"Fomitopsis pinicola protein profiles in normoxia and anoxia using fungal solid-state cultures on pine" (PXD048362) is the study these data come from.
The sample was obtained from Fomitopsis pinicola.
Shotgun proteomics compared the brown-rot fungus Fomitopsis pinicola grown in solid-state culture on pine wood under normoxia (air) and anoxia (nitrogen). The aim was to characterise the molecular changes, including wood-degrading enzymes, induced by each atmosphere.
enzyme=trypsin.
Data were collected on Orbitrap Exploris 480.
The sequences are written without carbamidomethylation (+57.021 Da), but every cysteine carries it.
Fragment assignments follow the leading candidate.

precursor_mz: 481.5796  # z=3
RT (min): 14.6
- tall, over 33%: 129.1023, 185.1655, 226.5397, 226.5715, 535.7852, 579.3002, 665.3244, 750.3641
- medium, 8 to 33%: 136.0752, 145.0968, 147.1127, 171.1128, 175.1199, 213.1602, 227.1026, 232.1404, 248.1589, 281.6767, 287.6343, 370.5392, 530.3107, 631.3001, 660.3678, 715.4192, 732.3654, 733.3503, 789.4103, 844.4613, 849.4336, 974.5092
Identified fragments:
175.1199: y1 +R
530.3107: y5
715.4192: y7 +GK
844.4613: y8 +E
535.7852: y10²⁺ +PE
579.3002: y11²⁺ +S
665.3244: y13²⁺ +GD
171.1128: b2 +IG
Ranking: {"IGDSPEEGKGGQIR": "confident, 99%"}
Chemical formula: C59H99N19O23
Calculated monoisotopic mass: 1441.7161 Da
Precursor mass error: +0.6 ppm
Matched intensity: 29%
Bonds covered: 8 of 13
Protein match: J domain-containing protein (FOMPIDRAFT_1026237, S8DSZ0)
Position in protein: 297-310
Residues whose order the peaks leave open: P5-E6, G8-K9, G10-I13